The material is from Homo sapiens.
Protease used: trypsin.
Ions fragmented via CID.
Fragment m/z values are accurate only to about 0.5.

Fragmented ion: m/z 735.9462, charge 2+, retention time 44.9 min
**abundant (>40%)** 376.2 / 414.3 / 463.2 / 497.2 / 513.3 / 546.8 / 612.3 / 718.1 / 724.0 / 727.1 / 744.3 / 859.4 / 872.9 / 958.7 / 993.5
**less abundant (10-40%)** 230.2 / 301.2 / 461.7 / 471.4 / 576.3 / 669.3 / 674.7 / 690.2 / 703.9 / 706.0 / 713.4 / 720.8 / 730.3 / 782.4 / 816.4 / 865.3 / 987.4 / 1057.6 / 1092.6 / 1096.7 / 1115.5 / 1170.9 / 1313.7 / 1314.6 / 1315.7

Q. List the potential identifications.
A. [TMT6plex]-ALVVEGQAVSLR
Assignment confidence: high, 99%
Other contenders: none

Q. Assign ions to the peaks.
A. 301.2 b1 | 414.3 b2 | 513.3 b3 | 612.3 b4 | 713.4 a5 | 727.1 prec-H2O²⁺ | 730.3 y7 | 859.4 y8 | 958.7 y9 | 1057.6 y10 | 1096.7 b9

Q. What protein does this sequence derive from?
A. Leucine-rich repeat and fibronectin type III domain-containing protein 1 (LRFN1, Q9P244), residues 309 to 320.

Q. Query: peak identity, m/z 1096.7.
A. For m/z 1096.7, the assignment is b9: the first 9 residues (ALVVEGQAV), charge 1+.

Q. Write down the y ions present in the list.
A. y7, y8, y9 and y10.

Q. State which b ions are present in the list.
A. b1, b2, b3, b4 and b9.